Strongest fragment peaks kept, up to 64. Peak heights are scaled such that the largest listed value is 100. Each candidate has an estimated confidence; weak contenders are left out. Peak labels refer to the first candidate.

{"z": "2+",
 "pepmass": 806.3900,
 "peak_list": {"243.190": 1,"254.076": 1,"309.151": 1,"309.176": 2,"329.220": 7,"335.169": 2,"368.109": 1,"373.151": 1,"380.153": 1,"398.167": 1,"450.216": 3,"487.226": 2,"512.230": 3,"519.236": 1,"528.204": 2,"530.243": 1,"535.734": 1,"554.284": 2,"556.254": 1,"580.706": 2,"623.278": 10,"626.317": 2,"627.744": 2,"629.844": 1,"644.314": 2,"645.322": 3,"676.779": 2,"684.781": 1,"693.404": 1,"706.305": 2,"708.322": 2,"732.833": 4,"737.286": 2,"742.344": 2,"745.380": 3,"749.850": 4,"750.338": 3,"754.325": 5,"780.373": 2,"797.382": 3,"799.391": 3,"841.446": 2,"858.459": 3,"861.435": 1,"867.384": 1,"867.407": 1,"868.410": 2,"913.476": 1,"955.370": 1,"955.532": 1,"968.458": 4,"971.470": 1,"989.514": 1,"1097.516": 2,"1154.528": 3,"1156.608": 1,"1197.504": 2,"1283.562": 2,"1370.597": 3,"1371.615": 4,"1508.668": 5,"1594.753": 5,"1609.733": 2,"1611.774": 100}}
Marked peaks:
b3	329.220
y3	335.169
y6	623.278
b6-H2O	626.317
y7-NH3	737.286
b7	745.380
y14(2+)	749.850
y7	754.325
precursor-H2O(2+)	797.382
b8-NH3	841.446
b8	858.459
y8	867.407
y9	968.458
b9	989.514
y10	1097.516
y11	1154.528
y12	1283.562
y13	1370.597
precursor	1611.774
Ranking:
- LKSEGETIMSSNMGK 0.99
Mass error: +0.7 ppm; Cleavages seen: 10 of 14; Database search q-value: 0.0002; From protein: Coatomer subunit delta (Arcn1, Q5XJY5); Residues: 242-256; Observed mass: 1610.765 Da

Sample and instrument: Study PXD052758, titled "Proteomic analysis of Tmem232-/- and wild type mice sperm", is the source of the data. The sample was obtained from Mus musculus. Sample conditions: material: sperm from caudal epididymis; time: 8 weeks old; multiplexed genotypes: Tmem232 knockout and wild type. Protease for the digest: trypsin. Instrument used: timsTOF Pro. Peaks come from MaxQuant's processed lists, in which most multiply charged fragments are given as 1+.